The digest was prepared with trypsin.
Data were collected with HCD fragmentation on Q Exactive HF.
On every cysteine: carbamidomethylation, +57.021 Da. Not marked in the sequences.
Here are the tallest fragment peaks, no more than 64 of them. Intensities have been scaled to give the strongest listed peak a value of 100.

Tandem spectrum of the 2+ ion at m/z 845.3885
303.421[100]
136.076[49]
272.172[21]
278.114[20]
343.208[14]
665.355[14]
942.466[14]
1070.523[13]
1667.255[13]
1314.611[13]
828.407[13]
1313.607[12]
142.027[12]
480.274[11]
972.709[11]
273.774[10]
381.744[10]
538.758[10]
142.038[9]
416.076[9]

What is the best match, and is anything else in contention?
GGYVDQQNYGQHAPR, probability 99%

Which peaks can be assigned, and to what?
272.172 = y2; 343.208 = y3; 480.274 = y4; 665.355 = y6; 828.407 = y7; 942.466 = y8; 1070.523 = y9; 1313.607 = y11; 278.114 = b3; 136.076 = Imm-Y; 1314.611 = y11 iso1

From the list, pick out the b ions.
b3.